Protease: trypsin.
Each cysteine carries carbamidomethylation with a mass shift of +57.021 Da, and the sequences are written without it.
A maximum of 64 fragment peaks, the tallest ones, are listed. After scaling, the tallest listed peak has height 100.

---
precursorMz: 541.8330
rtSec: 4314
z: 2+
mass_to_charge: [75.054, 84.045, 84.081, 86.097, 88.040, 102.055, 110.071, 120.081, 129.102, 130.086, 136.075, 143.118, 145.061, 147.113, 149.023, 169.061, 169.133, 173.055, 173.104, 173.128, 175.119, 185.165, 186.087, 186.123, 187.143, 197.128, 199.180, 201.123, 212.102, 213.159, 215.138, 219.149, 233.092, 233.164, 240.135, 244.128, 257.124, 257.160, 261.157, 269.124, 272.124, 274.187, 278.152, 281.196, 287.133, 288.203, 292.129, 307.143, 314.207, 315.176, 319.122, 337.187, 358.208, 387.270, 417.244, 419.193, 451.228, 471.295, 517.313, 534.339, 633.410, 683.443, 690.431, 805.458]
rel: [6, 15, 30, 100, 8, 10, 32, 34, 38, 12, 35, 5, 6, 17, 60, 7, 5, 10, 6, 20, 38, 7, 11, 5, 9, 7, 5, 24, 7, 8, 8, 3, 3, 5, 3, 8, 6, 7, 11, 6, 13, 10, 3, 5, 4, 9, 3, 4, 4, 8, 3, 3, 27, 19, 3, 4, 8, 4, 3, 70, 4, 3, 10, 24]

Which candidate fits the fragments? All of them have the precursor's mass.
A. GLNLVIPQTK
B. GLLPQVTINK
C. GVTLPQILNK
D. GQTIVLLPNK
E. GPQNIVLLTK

GQTIVLLPNK, listed as D. Ion types: b and y; matched: 1 for A, 2 for B, 2 for C, 7 for D and 1 for E.

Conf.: 0.99
Labelled peaks:
- y1, 147.113
- y2, 261.157
- y3, 358.208
- y4, 471.295
- y6, 683.443
- b2, 186.087
- b3, 287.133
- y1-H2O, 129.102
- y1-NH3, 130.086
- y2-NH3, 244.128
- b2-NH3, 169.061
- b3-H2O, 269.124
- internal TIV, 314.207
- Q-NH3 immonium, 84.045
- K-NH3 immonium, 84.081
- L/I immonium, 86.097